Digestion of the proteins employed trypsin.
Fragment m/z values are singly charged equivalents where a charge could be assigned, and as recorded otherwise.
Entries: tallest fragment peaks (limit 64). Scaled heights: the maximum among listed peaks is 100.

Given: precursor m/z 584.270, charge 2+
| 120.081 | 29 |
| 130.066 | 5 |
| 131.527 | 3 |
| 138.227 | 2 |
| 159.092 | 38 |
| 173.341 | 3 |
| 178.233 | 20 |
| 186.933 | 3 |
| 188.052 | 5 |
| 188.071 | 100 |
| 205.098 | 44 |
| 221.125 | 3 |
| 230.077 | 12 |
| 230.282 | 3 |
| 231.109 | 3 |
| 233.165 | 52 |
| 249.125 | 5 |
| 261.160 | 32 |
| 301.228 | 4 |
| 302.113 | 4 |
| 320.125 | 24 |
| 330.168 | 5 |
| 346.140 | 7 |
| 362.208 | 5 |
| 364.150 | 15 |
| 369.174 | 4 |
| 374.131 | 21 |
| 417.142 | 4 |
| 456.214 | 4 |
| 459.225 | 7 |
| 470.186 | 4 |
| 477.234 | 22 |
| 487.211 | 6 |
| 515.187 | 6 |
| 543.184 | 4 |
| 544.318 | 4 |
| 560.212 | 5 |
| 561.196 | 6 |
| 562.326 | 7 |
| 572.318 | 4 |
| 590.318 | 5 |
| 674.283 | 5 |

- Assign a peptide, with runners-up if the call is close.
  LFTDLGSNDW (99%)

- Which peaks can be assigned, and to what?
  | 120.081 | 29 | immonium F
| 130.066 | 5 | none
| 131.527 | 3 | none
| 138.227 | 2 | none
| 159.092 | 38 | immonium W
| 173.341 | 3 | none
| 178.233 | 20 | none
| 186.933 | 3 | none
| 188.052 | 5 | none
| 188.071 | 100 | none
| 205.098 | 44 | y1
| 221.125 | 3 | none
| 230.077 | 12 | internal ND
| 230.282 | 3 | none
| 231.109 | 3 | none
| 233.165 | 52 | a2
| 249.125 | 5 | internal FT
| 261.160 | 32 | b2
| 301.228 | 4 | none
| 302.113 | 4 | y2-H2O
| 320.125 | 24 | y2
| 330.168 | 5 | internal TDL
| 346.140 | 7 | internal FTD-H2O
| 362.208 | 5 | b3
| 364.150 | 15 | internal FTD
| 369.174 | 4 | none
| 374.131 | 21 | internal GSND
| 417.142 | 4 | y3-NH3
| 456.214 | 4 | none
| 459.225 | 7 | b4-H2O
| 470.186 | 4 | none
| 477.234 | 22 | b4
| 487.211 | 6 | none
| 515.187 | 6 | none
| 543.184 | 4 | none
| 544.318 | 4 | none
| 560.212 | 5 | y5-H2O
| 561.196 | 6 | y5-NH3
| 562.326 | 7 | a5
| 572.318 | 4 | none
| 590.318 | 5 | b5
| 674.283 | 5 | y6-NH3

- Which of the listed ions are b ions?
  b2, b3, b4 and b5.

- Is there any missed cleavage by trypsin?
  None present.

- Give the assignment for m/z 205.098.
  The signal at m/z 205.098 is annotated y1: the last residue (W), charge 1+.

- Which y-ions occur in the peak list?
  y1 and y2.